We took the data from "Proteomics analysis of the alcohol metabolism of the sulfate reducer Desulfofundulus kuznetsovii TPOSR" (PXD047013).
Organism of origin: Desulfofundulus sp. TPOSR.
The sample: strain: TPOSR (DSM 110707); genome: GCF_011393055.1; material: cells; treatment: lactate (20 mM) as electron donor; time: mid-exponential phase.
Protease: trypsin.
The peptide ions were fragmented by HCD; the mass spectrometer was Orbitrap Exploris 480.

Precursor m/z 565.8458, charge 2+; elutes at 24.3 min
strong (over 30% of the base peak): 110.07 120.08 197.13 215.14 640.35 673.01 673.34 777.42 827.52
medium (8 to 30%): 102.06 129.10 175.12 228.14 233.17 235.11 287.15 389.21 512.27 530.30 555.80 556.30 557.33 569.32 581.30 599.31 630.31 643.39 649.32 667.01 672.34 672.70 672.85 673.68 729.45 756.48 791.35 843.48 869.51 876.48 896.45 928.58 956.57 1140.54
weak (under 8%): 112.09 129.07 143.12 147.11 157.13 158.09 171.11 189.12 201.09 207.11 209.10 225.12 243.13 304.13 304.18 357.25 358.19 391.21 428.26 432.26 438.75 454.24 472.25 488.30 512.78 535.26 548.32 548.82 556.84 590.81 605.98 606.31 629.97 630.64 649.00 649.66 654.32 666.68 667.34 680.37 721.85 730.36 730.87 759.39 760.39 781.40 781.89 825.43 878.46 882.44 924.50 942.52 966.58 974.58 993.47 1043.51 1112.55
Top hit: FRALLQNLR (99%)
Modified residues: none
Formula: C51H87N17O12
Monoisotopic mass: 1129.6720 Da
Precursor error: +4.4 ppm
Intensity explained: 25%
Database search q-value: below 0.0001
Protein match: Rubrerythrin (SAMN02745219_03239, A0A1M6LTK3)
Position in protein: 122-130
Observed mass: 1129.677 Da
Order taken from the database: F1-R2
Ions assigned: 112.09 imm. R-NH3, 120.08 imm. F, 158.09 y1-NH3, 175.12 y1, 287.15 b2-NH3, 304.18 b2, 358.19 b3-NH3, 488.30 b4, 530.30 y4, 556.84 precursor-H2O++, 557.33 precursor-NH3++, 643.39 y5, 729.45 b6, 756.48 y6, 827.52 y7, 843.48 b7, 956.57 b8, 966.58 y8-NH3
Likely co-fragmented peptide: ELAERVTDFSSFVHAHREK, 4+, precursor 565.29. Ions: 147.11 y1, 243.13 b2, 432.26 y3, 569.32 y4, 640.35 y5, 777.42 y6, 876.48 y7